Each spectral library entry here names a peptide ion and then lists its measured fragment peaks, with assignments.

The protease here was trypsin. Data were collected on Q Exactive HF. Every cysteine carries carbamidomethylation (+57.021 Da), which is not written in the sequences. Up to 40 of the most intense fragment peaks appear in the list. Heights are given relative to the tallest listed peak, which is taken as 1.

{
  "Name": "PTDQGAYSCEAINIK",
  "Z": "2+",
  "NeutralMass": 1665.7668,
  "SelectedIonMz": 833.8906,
  "MZ": [129.103, 132.077, 136.075, 147.113, 150.509, 171.113, 175.518, 199.107, 200.140, 243.111, 296.127, 314.135, 330.039, 374.240, 553.218, 570.254, 806.456, 934.466, 1097.543, 1098.514, 1168.578, 1181.617, 1225.578, 1468.685, 1469.656],
  "intensity": [0.69, 0.30, 0.44, 0.75, 0.34, 0.81, 0.30, 0.53, 0.33, 0.38, 0.46, 0.67, 0.30, 0.83, 0.36, 0.64, 0.37, 0.55, 1.00, 0.40, 0.55, 0.36, 0.89, 0.35, 0.46],
  "assignment": ["y1-H2O", "", "immonium Y", "y1", "", "a2", "", "b2", "", "", "b3-H2O", "b3", "", "y3", "b6-NH3", "b6", "", "y8", "y9", "", "y10", "", "y11", "y13", ""]
}
Reliability: near certain, 99%